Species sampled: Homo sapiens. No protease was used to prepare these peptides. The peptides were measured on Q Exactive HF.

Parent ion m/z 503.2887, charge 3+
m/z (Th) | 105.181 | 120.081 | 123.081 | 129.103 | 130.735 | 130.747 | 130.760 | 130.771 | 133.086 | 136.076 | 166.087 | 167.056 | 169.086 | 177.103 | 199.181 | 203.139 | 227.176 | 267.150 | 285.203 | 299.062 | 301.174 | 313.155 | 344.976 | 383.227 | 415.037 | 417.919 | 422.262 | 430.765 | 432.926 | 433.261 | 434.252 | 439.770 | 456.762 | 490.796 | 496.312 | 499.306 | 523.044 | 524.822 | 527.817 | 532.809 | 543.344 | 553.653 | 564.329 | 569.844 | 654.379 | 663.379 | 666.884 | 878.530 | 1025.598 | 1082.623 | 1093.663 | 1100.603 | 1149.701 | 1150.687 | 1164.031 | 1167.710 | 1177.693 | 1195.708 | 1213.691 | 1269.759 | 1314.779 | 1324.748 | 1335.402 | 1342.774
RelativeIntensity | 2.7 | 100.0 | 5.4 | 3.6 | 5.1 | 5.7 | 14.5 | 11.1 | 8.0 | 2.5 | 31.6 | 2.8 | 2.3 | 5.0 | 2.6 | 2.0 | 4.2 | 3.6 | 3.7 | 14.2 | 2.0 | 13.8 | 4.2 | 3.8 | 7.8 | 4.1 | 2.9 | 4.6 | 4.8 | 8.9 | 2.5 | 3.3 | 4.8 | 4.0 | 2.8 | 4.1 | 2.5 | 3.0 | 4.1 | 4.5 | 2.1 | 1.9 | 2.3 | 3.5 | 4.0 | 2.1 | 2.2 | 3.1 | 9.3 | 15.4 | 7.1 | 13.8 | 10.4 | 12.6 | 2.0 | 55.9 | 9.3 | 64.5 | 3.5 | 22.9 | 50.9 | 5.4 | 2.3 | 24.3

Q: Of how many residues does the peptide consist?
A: Peptide length = 13 residues.

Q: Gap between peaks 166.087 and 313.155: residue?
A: The spacing of 147.068 matches phenylalanine (F), whose residue mass is 147.068.

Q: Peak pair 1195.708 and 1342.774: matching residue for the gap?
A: A gap of 147.066 fits phenylalanine (F), residue mass 147.068.

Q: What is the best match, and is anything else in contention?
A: RKHTGGKILGFFF (99%)

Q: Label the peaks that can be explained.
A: 120.081 immonium F; 166.087 y_1; 199.181 int IL-CO; 227.176 int IL; 285.203 b_2; 313.155 y_2; 383.227 b_7 2+; 422.262 b_3; 430.765 b_8-H2O 2+; 439.770 b_8 2+; 496.312 b_9 2+; 524.822 b_10 2+; 663.379 b_12-NH3 2+; 878.530 b_8; 1167.710 a_11; 1177.693 b_11-H2O; 1195.708 b_11; 1314.779 a_12; 1342.774 b_12

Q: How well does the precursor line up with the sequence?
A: The error is -1.1 ppm, given a calculated m/z of 503.2893.

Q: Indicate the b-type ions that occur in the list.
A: b2, b3, b7, b8, b9, b10, b11 and b12.

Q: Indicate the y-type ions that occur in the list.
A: y1 and y2.

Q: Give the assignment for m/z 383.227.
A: The annotation at m/z 383.227 is b_7 2+, which stands for the first 7 residues (RKHTGGK), charge 2+.